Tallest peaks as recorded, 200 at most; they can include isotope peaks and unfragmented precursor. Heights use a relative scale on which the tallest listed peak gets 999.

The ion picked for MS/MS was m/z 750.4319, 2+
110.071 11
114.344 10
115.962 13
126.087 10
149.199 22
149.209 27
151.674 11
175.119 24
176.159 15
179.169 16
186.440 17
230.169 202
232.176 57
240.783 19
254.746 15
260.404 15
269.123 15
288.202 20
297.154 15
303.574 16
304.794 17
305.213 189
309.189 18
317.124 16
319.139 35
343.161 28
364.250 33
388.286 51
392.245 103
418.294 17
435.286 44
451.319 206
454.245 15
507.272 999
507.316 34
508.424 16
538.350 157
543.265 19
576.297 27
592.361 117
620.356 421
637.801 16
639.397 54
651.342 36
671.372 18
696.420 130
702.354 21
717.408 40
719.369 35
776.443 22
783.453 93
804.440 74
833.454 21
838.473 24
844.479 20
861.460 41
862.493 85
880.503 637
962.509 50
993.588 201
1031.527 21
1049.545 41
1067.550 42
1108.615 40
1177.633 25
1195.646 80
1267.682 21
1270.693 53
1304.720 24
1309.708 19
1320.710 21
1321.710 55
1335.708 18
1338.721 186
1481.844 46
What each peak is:
| m/z | ion |
|---|---|
| 451.32 | y1 |
| 538.35 | y2 |
| 639.40 | y3 |
| 696.42 | y4 |
| 783.45 | y5 |
| 880.50 | y6 |
| 993.59 | y7 |
| 1108.62 | y8 |
| 392.25 | b1 |
| 507.27 | b2 |
| 620.36 | b3 |
| 717.41 | b4 |
| 804.44 | b5 |
| 861.46 | b6 |
| 962.51 | b7 |
| 1049.55 | b8 |
| 862.49 | y6-H2O |
| 1031.53 | b8-H2O |
| 364.25 | a1 |
| 592.36 | a3 |
| 776.44 | a5 |
| 343.16 | internal-PSGT |
| 305.21 | tag ion |
Sequence: (+304.21)-SDLPSGTSK(+304.21)
Probability correct: 99%
Not ruled out: n/a
Calculated mass: 1498.8488 Da
Intensity explained: 70%
Backbone bonds with an ion: 8 of 8
Protein: Ubiquitin carboxyl-terminal hydrolase 16 (Usp16, Q99LG0)
Residues: 427-435
Precursor neutral mass: 1498.849 Da

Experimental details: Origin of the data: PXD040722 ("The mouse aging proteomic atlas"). Organism(s): Mus musculus. The sample was digested using trypsin. For these measurements the instrument was Orbitrap Fusion Lumos.